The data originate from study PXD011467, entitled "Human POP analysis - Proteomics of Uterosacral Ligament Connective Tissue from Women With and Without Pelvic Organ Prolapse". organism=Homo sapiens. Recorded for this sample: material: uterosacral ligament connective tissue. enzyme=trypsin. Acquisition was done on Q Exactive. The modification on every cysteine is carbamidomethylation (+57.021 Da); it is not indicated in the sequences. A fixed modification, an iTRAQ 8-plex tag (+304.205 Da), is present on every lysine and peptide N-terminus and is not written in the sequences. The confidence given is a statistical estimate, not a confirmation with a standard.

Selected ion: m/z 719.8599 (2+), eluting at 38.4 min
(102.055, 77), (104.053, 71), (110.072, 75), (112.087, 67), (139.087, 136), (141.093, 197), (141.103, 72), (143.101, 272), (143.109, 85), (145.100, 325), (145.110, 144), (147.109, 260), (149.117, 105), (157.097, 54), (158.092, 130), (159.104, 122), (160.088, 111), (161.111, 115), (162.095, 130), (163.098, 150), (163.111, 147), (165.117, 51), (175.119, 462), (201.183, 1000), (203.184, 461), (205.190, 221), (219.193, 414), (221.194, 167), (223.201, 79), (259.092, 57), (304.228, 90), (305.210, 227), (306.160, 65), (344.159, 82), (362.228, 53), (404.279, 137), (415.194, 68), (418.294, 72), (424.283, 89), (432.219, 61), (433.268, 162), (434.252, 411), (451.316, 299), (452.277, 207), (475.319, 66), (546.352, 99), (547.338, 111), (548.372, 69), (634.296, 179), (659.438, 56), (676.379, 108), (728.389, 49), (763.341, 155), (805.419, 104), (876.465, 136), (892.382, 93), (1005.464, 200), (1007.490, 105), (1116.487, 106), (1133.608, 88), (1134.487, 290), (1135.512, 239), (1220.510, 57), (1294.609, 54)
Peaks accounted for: {"y1": 175.119, "b1": 434.252, "tag ion": 305.210, "y9": 1005.464, "y6": 634.296, "y7": 763.341, "b5": 876.465, "y1-17": 158.092, "b2": 547.338, "b3": 676.379, "b6": 1007.490, "b4": 805.419, "y8": 892.382, "y3-17": 344.159, "immonium E": 102.055, "immonium M": 104.053, "y4-17": 415.194, "immonium R-17": 112.087, "y4": 432.219}
Possible peptides:
  ELEEAMAGER | secure, 99%
Mods: only the fixed ones; Elemental formula: C52[13C]7H99N16[15N]O22S; Matched intensity: 28%; Backbone bonds with an ion: 7 of 9; Measured neutral mass: 1437.705 Da; Stretches of unproven order: A7-E9